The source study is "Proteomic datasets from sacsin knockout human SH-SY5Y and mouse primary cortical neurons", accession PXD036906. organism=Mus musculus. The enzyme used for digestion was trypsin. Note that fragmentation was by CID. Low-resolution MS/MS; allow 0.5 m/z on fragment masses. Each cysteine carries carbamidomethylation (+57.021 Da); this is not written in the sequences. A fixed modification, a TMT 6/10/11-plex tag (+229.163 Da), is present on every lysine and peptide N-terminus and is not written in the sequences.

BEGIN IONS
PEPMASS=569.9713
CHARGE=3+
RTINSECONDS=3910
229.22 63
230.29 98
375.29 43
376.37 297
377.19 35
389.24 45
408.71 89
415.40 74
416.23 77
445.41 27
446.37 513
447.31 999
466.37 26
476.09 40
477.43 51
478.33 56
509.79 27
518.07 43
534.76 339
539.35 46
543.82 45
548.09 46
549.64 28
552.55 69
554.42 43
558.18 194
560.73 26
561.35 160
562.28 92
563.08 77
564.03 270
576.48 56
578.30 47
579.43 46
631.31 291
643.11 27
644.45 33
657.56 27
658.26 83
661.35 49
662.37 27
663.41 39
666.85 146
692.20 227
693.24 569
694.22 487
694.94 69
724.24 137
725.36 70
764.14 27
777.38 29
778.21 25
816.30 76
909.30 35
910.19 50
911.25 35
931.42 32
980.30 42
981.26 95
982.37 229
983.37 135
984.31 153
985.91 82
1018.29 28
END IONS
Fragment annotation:
376.37 → y1 +K
447.31 → y2 +A
576.48 → y3 +E
777.38 → y5 +SN
389.24 → y5++
446.37 → y6++ +D
816.30 → b5
408.71 → b5++
931.42 → b6 +D
466.37 → b6++
509.79 → b7++ +S
631.31 → b9++ +NE
666.85 → b10++ +A
564.03 → p-H2O+++
377.19 → y1 isotope
Top hit: VQEMVDSNEAK
How sure: 99%
Modified residues: only the fixed ones | Calculated monoisotopic mass: 1706.8915 Da | Share of listed intensity explained: 39% | Protein's organism: Mus musculus | Measured neutral mass: 1706.892 Da | Residues the ladder does not order: V1-V5